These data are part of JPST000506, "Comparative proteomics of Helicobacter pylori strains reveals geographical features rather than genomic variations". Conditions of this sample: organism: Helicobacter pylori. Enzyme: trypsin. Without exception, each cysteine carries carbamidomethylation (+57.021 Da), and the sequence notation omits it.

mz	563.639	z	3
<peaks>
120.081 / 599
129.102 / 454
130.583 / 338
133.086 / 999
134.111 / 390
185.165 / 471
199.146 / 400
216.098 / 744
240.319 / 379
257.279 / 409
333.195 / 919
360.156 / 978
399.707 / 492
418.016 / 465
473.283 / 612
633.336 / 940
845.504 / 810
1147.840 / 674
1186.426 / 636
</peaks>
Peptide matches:
- NTAPFDVVIVVSNWK | 0.90
Modified residues: none; Calculated monoisotopic mass: 1687.8934 Da; Protein's organism: Helicobacter pylori; Measured neutral mass: 1687.895 Da; Order not fixed by the main ion series: N1-T2, A3-V8, I9-V10, V11-N13, W14-K15
Assigned peaks: 120.08 (imm(F)), 129.10 (y1-H2O), 216.10 (b2), 333.20 (y2), 360.16 (PFD internal), 633.34 (y5), 845.50 (y7)